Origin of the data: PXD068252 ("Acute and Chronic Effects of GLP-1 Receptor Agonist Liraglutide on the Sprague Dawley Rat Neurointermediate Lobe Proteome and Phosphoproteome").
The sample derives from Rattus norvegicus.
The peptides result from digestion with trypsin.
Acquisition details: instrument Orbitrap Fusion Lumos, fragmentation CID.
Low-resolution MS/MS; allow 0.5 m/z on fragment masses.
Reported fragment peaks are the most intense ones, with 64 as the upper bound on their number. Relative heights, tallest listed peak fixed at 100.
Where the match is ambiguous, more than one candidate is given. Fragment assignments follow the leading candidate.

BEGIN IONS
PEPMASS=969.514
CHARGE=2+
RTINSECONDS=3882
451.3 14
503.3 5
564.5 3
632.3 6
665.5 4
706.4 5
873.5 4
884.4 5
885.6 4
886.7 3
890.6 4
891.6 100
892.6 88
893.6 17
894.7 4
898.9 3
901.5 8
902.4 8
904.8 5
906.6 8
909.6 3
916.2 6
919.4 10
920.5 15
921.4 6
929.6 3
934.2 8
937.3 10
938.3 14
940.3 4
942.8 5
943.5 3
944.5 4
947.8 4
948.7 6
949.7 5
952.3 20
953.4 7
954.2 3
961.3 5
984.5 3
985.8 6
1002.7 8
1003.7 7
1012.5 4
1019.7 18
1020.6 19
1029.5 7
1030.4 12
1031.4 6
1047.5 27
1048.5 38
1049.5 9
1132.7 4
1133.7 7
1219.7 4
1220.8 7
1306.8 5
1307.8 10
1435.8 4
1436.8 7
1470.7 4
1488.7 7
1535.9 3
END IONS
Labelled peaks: 451.3 is y1 +K(+304.21), 564.5 is y2 +L, 665.5 is y3 +T, 891.6 is y5 +PE, 1019.7 is y6 +Q, 1132.7 is y7 +L, 1219.7 is y8 +S, 1306.8 is y9 +S, 1435.8 is y10 +E, 503.3 is b4, 632.3 is b5 +E, 919.4 is b8 +SSL, 1047.5 is b9 +Q, 873.5 is y5-H2O, 1002.7 is y6-NH3, 901.5 is b8-H2O, 902.4 is b8-NH3, 1029.5 is b9-H2O, 1030.4 is b9-NH3, 1470.7 is b13-NH3, 1031.4 is b9-NH3 13C
Candidate: M(+15.99)QQVESSLQPETLK(+304.21) [very strong]
Elemental formula: C76[13C]7H141N19[15N]2O29S | Calculated mass: 1937.0100 Da | Explained intensity: 39% | Measured neutral mass: 1937.013 Da | Residues whose order the peaks leave open: M1-V4, P10-E11